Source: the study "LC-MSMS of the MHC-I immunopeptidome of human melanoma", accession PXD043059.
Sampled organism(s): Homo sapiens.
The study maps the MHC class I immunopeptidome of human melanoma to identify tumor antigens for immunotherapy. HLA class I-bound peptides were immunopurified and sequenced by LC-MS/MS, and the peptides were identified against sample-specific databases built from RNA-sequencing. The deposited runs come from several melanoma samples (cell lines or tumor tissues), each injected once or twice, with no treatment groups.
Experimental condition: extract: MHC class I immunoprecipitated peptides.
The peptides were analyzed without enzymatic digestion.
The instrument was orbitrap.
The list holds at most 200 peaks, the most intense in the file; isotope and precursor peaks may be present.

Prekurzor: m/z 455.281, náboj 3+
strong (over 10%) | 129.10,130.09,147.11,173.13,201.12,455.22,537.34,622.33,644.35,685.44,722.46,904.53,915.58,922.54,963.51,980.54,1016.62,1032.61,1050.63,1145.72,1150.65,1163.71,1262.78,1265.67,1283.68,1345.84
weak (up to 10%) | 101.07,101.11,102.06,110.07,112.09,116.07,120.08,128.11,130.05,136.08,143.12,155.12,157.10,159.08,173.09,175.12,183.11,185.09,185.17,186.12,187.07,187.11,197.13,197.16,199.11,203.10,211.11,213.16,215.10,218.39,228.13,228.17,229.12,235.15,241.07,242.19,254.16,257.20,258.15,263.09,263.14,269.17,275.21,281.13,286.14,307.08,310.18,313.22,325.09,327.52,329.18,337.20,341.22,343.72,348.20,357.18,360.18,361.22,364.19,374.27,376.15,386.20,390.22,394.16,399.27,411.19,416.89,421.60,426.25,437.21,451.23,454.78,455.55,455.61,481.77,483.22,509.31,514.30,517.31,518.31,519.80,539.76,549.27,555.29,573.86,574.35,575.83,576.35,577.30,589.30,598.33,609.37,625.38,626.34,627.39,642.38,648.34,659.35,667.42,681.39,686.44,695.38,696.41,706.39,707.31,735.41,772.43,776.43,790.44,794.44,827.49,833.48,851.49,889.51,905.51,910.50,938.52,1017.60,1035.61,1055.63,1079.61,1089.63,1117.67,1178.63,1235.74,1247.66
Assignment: TVIKAEGKYVKK
Probability: 0.99
Mods: none
Theoretical neutral mass: 1362.8235 Da
Source protein: Inositol 1,4,5-trisphosphate-gated calcium channel ITPR3 (ITPR3, Q14573)
Position in protein: 1305-1316
Residues the ladder does not order: G7-K8
Matched peaks: 173.13 is a(2) | 1163.71 is y(10) | 129.10 is y(1)-H2O | 1050.63 is y(9) | 922.54 is y(8) | 201.12 is b(2) | 722.46 is y(6) | 904.53 is y(8)-H2O | 147.11 is y(1) | 1145.72 is y(10)-H2O | 537.34 is y(4) | 1032.61 is y(9)-H2O | 1262.78 is y(11) | 130.09 is y(1)-NH3 | 187.07 is EG internal | 159.08 is EG-CO internal | 851.49 is y(7) | 242.19 is IK internal | 183.11 is b(2)-H2O | 275.21 is y(2) | 426.25 is y(7)++ | 185.17 is VI-CO internal | 136.08 is imm(Y) | 905.51 is y(8)-NH3 | 517.31 is y(9)-NH3++ | 421.60 is y(11)+++ | 186.12 is GK internal | 642.38 is b(6) | 374.27 is y(3) | 257.20 is y(2)-H2O | 102.06 is imm(E) | 386.20 is KAEG internal | 213.16 is VI internal | 101.11 is imm(K) | 228.17 is VK internal | 329.18 is KAE internal | 313.22 is IKA internal | 263.14 is YV internal | 833.48 is y(7)-H2O | 269.17 is y(4)++ | 609.37 is b(11)++ | 1089.63 is b(10) | 235.15 is YV-CO internal | 827.49 is b(8) | 681.39 is b(7)-H2O | 573.86 is y(10)-NH3++